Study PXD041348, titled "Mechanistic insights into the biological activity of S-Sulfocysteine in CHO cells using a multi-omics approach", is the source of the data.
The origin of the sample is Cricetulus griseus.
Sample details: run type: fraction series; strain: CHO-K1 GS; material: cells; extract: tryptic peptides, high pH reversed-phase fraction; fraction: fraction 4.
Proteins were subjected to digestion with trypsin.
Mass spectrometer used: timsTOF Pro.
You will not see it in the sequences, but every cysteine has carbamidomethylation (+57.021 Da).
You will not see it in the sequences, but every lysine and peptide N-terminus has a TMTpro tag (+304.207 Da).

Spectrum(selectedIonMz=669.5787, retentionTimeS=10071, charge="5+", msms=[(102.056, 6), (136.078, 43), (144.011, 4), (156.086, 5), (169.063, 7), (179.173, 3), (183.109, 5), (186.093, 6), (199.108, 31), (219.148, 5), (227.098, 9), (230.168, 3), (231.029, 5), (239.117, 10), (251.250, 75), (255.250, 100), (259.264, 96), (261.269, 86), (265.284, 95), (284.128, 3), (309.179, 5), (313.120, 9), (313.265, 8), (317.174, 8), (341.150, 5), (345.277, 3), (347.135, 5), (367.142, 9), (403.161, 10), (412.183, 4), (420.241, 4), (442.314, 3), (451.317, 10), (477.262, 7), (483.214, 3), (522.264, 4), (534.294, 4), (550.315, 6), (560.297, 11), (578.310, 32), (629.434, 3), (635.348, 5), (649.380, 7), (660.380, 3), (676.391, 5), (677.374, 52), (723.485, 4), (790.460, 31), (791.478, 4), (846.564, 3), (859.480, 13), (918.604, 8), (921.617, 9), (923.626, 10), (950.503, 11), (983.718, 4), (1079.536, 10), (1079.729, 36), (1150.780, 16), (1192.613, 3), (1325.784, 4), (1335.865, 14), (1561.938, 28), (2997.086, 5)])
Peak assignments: 451.317: y1, 442.314: y2(2+), 1079.729: y4, 1150.780: y5, 1335.865: y7, 1561.938: y9, 420.241: b1, 477.262: b2, 578.310: b3, 677.374: b4, 790.460: b5, 950.503: b6, 1079.536: b7, 1192.613: b8, 560.297: b3-H2O, 550.315: a3, 649.380: a4, 403.161: int. LCE, 412.183: int. PEGQ, 629.434: int. PVK, 102.056: immonium E, 136.078: immonium Y
Putative peptide: DGTVLCELINSLYPEGQAPVKK
Conf.: high
Modifications: only the fixed ones
Calculated monoisotopic mass: 3342.8679 Da
Error: -3.2 ppm
Bond coverage: 14 of 21
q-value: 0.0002
Precursor neutral mass: 3342.857 Da
Residues whose order the peaks leave open: I9-Y13, P14-E15, G16-Q17, P19-V20